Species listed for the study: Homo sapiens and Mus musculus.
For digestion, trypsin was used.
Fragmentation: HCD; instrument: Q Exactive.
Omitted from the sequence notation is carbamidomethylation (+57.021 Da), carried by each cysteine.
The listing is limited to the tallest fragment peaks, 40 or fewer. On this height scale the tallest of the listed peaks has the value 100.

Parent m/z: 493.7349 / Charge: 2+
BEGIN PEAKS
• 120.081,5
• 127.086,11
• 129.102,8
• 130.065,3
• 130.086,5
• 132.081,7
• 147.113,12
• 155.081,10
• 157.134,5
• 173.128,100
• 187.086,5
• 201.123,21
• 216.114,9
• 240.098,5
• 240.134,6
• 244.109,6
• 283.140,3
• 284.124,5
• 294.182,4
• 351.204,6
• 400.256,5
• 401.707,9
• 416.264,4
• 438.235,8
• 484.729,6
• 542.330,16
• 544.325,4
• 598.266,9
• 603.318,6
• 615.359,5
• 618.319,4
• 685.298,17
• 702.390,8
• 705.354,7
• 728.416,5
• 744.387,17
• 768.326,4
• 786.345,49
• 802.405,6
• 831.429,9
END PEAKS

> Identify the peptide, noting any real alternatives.
SLTSCSGFK
ID confidence: very strong, 99%

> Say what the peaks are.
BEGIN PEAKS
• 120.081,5 imm(F)
• 127.086,11 unknown
• 129.102,8 y1-H2O+
• 130.065,3 unknown
• 130.086,5 y1-NH3+
• 132.081,7 unknown
• 147.113,12 y1+
• 155.081,10 unknown
• 157.134,5 unknown
• 173.128,100 a2+
• 187.086,5 unknown
• 201.123,21 b2+
• 216.114,9 unknown
• 240.098,5 unknown
• 240.134,6 unknown
• 244.109,6 unknown
• 283.140,3 unknown
• 284.124,5 unknown
• 294.182,4 y2+
• 351.204,6 y3+
• 400.256,5 unknown
• 401.707,9 unknown
• 416.264,4 unknown
• 438.235,8 y4+
• 484.729,6 precursor-H2O++
• 542.330,16 unknown
• 544.325,4 unknown
• 598.266,9 y5+
• 603.318,6 unknown
• 615.359,5 unknown
• 618.319,4 unknown
• 685.298,17 y6+
• 702.390,8 unknown
• 705.354,7 unknown
• 728.416,5 unknown
• 744.387,17 unknown
• 768.326,4 unknown
• 786.345,49 y7+
• 802.405,6 unknown
• 831.429,9 unknown
END PEAKS

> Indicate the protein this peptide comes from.
Lithostathine-1-beta (REG1B, P48304, Homo sapiens), residues 139 to 147.

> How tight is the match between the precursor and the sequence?
Referenced to the computed m/z of 493.7342, the error is +1.4 ppm.

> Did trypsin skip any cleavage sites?
There are none.